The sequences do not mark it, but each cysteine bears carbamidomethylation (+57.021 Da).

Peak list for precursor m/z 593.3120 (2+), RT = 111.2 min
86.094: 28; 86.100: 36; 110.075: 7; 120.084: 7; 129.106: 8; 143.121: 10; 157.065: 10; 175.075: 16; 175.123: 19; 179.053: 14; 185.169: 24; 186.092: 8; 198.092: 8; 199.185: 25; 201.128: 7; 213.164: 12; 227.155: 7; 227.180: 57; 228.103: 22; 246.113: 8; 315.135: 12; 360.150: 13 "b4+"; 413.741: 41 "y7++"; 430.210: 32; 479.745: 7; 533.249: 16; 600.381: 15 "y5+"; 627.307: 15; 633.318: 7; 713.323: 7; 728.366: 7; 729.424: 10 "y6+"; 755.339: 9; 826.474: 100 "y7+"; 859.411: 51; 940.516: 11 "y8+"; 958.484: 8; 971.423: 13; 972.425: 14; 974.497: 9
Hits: {"SSANPEAQLIR": 0.90}
Mods: none
Chemical formula: C49H84N16O18
Theoretical neutral mass: 1184.6149 Da
Bonds covered: 4 of 10
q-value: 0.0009
Specificity: one end was not made by the enzyme
Order not shown by the fragments: S1-A3, A7-R11

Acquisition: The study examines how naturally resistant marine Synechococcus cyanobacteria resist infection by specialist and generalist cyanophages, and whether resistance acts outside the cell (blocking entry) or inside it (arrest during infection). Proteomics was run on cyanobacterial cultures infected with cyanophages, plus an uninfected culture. Sample conditions: organism: Synechococcus; treatment: cyanophage infection. Proteolysis: trypsin. Instrument: Q Exactive (fragmentation by HCD).